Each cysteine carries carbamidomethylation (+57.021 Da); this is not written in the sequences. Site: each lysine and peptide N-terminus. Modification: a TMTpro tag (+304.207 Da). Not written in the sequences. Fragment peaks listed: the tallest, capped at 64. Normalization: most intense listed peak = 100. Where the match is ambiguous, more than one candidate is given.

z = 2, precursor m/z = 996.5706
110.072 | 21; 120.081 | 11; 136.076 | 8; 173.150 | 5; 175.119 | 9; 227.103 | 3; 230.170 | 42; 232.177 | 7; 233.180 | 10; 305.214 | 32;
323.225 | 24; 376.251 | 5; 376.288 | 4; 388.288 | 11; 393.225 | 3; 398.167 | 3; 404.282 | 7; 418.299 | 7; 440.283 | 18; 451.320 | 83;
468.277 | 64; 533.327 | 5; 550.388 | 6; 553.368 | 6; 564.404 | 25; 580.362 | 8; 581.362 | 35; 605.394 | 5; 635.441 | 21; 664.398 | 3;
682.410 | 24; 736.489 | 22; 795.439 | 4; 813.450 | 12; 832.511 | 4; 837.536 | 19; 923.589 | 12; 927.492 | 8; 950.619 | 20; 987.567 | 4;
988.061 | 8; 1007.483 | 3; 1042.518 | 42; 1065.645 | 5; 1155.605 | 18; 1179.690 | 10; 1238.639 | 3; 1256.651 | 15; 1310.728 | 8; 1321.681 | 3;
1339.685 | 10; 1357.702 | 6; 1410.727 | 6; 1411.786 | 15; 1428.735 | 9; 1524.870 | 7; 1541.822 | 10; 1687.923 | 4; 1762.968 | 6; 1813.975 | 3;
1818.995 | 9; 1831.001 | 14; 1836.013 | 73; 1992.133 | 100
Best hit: YITMNDLTTALK
Posterior probability: 0.99
Chemical formula: C77[13C]14H152N16[15N]4O26S; Calculated mass: 1991.1258 Da; Explained intensity: 68%; Bond coverage: 11 of 11; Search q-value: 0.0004; Taxon: Python bivittatus; Precursor neutral mass: 1991.127 Da
Peaks accounted for: [(451.320, "y1"), (564.404, "y2"), (635.441, "y3"), (736.489, "y4"), (837.536, "y5"), (950.619, "y6"), (1065.645, "y7"), (533.327, "y7^2"), (1179.690, "y8"), (1310.728, "y9"), (1411.786, "y10"), (1524.870, "y11"), (468.277, "b1"), (581.362, "b2"), (682.410, "b3"), (813.450, "b4"), (927.492, "b5"), (1042.518, "b6"), (1155.605, "b7"), (1256.651, "b8"), (1357.702, "b9"), (1428.735, "b10"), (1541.822, "b11"), (664.398, "b3-H2O"), (795.439, "b4-H2O"), (1238.639, "b8-H2O"), (1339.685, "b9-H2O"), (1410.727, "b10-H2O"), (440.283, "a1"), (553.368, "a2"), (987.567, "precursor-H2O^2"), (988.061, "precursor-NH3^2"), (1992.133, "precursor"), (136.076, "immonium Y"), (305.214, "cleaved tag")]

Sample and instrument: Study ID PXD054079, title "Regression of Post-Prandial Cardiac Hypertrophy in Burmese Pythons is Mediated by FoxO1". In terms of species, the sample is from Python bivittatus. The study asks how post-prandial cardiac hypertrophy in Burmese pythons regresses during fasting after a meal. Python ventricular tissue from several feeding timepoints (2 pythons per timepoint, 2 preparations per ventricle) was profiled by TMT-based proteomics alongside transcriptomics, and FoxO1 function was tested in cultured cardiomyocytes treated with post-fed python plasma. Experimental condition: material: heart ventricle tissue; mixed: pooled feeding timepoints (TMT multiplex). The digestion used trypsin. Tandem mass spectra were obtained on Q Exactive HF-X. Multiply charged fragments may be listed at their singly charged m/z, since the data were charge-deconvoluted.